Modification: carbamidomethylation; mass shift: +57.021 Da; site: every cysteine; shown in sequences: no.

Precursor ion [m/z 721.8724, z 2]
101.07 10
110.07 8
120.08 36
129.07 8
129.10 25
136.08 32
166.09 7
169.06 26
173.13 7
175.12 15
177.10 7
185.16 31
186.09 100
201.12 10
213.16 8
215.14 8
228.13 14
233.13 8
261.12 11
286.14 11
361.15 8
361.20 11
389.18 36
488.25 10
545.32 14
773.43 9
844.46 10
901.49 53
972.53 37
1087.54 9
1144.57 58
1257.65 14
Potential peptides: {"GQLGDAGALDAIWR": 0.99}
Modified residues: none
Formula: C63H99N19O20
Mass error: -0.8 ppm
Cleavages seen: 10 of 13
From protein: Tyrosine-protein phosphatase non-receptor type 23 (Ptpn23, Q6PB44)
Location: 1239-1252
Organism: Mus musculus
Neutral mass: 1441.730 Da
Residues the ladder does not order: G1-Q2, L9-D10, A11-I12
Fragment matches: 101.07 [Imm-Q], 129.07 [int. AG], 169.06 [b2-17], 175.12 [y1], 186.09 [b2], 286.14 [int. LGD], 361.20 [y2], 545.32 [y4], 773.43 [y6], 844.46 [y7], 901.49 [y8], 972.53 [y9], 1087.54 [y10], 1144.57 [y11], 1257.65 [y12]

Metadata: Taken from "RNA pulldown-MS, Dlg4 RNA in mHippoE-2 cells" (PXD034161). Sample origin: Mus musculus. The sample: strain: mHippoE-2; material: hippocampal cell line lysate; extract: RNA pulldown, streptavidin-agarose, biotin elution. Digestion was done with trypsin. The spectra were recorded on Q Exactive HF.